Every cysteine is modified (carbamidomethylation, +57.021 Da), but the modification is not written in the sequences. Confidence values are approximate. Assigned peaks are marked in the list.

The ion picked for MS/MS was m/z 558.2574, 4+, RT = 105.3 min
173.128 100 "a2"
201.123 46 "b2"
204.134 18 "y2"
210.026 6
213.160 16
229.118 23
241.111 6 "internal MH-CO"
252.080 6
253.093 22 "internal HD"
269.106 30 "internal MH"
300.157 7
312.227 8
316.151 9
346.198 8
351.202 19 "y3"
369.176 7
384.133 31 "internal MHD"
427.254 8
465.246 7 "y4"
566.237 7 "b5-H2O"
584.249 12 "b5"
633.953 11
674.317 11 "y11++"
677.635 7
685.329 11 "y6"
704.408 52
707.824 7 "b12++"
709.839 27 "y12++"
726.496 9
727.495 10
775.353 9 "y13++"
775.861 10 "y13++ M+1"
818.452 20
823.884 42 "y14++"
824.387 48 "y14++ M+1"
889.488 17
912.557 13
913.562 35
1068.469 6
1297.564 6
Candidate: TVMHDPMAMRPFMGYNFGK
Assignment confidence: 99%
Molecular formula: C99H148N26O25S4 | Monoisotopic mass: 2228.9992 Da | Precursor mass error: +0.6 ppm | Bonds covered: 10 of 18 | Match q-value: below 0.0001 | Protein match: Phosphoenolpyruvate carboxykinase [GTP] (pck-2, O02286) | Location: 506-524 | Protein's organism: Caenorhabditis elegans | Order not fixed by the main ion series: T1-V2, M3-D5, M9-F12, G14-Y15, G18-K19

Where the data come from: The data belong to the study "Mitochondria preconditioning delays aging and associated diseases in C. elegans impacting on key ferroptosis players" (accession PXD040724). Taxonomy: Caenorhabditis elegans. Conditions of this sample: material: whole worms; extract: tryptic digest of worm lysate. Proteins were digested with trypsin. The experiment used Q Exactive as its mass spectrometer.